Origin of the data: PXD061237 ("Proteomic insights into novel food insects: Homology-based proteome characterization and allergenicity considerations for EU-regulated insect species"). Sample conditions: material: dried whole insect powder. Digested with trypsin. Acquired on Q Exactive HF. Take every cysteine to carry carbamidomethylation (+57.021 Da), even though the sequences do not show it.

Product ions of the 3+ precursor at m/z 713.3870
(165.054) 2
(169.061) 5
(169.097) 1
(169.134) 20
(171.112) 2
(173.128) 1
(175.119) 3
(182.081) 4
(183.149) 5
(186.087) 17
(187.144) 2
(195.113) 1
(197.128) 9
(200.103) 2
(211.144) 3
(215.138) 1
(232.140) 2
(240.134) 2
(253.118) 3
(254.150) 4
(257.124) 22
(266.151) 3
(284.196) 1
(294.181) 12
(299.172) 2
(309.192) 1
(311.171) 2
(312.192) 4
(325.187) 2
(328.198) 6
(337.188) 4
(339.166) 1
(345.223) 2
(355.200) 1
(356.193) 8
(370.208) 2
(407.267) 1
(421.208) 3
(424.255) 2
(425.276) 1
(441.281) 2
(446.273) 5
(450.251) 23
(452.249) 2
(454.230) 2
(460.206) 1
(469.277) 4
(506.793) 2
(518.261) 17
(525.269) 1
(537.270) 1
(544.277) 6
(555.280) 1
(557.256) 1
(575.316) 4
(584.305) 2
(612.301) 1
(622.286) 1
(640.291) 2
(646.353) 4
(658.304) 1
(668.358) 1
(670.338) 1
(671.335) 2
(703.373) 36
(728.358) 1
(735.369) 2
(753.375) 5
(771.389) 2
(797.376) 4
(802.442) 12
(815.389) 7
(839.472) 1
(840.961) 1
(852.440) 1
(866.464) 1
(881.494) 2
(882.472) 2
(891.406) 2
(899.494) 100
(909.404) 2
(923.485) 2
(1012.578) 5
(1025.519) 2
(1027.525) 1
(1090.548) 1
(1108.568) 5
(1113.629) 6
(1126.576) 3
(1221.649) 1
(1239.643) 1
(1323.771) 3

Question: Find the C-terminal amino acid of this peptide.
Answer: Arginine, i.e. R.

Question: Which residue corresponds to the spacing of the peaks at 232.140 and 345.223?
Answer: A gap of 113.083 fits leucine or isoleucine (L/I), residue mass 113.084.

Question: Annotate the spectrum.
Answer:
175.12  y1 +R
232.14  y2 +G
345.22  y3 +L
446.27  y4 +T
575.32  y5 +E
646.35  y6 +A
703.37  y7 +G
802.44  y8 +V
899.49  y9 +P
450.25  y9 2+
1012.58  y10 +I
506.79  y10 2+
1113.63  y11 +T
1323.77  y13 +PI
186.09  b2 +GQ
257.12  b3 +A
356.19  b4 +V
469.28  b5 +L
584.31  b6 +D
671.34  b7 +S
728.36  b8 +G
815.39  b9 +S
1025.52  b11 +PI
1126.58  b12 +T
328.20  y3-NH3
882.47  y9-NH3
169.06  b2-NH3
339.17  b4-NH3
452.25  b5-NH3
797.38  b9-H2O
1108.57  b12-H2O
1221.65  b13-H2O
441.28  a5
169.13  internal PV-CO
171.11  internal AV
183.15  internal PI-CO
187.14  internal IT-CO
197.13  internal PV
200.10  internal QA
211.14  internal PI
215.14  internal IT
254.15  internal PVG
284.20  internal AVL
294.18  internal PIT-H2O
299.17  internal QAV
312.19  internal PIT
325.19  internal PVGA
355.20  internal GSPI
425.28  internal PITI
454.23  internal PVGAE
555.28  internal PVGAET

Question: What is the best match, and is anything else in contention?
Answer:
1. GQAVLDSGSPITIPVGAETLGR (99%)

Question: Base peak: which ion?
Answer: The ion y9 gives the peak at m/z 899.494; it corresponds to the last 9 residues (PVGAETLGR), charge 1+.

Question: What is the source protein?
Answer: ATP synthase subunit beta (A0A1P9FG40, Locusta migratoria), residues 119 to 140.

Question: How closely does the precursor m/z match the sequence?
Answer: Theoretical m/z 713.3866; mass error +0.6 ppm.

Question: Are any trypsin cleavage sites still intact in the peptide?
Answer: The peptide contains none.